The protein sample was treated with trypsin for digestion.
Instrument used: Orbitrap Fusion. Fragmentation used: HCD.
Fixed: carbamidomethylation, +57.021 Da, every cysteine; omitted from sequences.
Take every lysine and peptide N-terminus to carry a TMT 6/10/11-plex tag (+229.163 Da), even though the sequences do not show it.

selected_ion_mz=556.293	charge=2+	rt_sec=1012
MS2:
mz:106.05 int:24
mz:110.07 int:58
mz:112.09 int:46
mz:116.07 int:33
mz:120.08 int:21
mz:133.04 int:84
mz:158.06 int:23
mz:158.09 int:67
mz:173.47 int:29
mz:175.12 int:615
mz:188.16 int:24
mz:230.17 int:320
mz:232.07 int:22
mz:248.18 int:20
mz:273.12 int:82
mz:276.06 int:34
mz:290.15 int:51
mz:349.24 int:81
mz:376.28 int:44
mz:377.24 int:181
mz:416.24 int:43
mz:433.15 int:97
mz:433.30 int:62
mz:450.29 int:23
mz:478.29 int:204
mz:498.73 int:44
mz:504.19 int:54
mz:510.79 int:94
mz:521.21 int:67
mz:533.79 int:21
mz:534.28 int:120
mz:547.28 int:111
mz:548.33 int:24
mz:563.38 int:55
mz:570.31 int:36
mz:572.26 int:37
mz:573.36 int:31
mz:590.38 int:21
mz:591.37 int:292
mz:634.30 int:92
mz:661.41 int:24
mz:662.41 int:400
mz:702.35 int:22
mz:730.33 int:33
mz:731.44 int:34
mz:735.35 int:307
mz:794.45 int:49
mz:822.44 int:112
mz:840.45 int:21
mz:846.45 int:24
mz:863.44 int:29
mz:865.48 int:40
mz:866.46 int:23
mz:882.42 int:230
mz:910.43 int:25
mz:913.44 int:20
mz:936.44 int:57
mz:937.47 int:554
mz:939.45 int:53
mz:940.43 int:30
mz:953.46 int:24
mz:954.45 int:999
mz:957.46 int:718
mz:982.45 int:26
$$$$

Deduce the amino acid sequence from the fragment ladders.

A precursor at m/z 556.293 with charge 2+ means a neutral mass of 1110.571 Da.

We read the y series from the C-terminus, starting from water plus a proton (19.018):
y1 175.12: +156.10 = R
y2 290.15: +115.03 = D
y4 521.21: +231.06 = a gap, perhaps A + C(+57.02)
y5 634.30: +113.09 = L/I
y6 735.35: +101.05 = T
Beyond the last y ion, up to the whole peptide (MH+): 376.23 = F with the terminal +229.16

The b-ion series, read from the N-terminus, with a start of 1.007 (one proton):
b1 377.24: +376.23 = F with the terminal +229.16
b2 478.29: +101.05 = T
b3 591.37: +113.08 = L/I
b4 662.41: +71.04 = A
b5 822.44: +160.03 = C(+57.02)
b6 937.47: +115.03 = D
Delta (MH+ - H2O - last b): 156.10 = R

The peptide matched here is FTIACDR; its mass is calculated as 1110.569 Da. Telling L from I takes more than these masses.

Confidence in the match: firm
Peak assignments:
- 175.12: y1
- 937.47: b6
- 662.41: b4
- 230.17: cleaved tag
- 735.35: y6
- 591.37: b3
- 478.29: b2
- 377.24: b1
- 822.44: b5
- 547.28: p-H2O^2
- 433.15: y3-NH3
- 634.30: y5
- 133.04: imm. C(cam)
- 273.12: y2-NH3
- 349.24: a1
- 158.09: y1-NH3
- 521.21: y4
- 563.38: a3
- 504.19: y4-NH3
- 290.15: y2
- 794.45: a5
- 112.09: imm. R-NH3
- 276.06: int(CD)
- 573.36: b3-H2O
- 450.29: a2
- 232.07: int(AC)
- 120.08: imm. F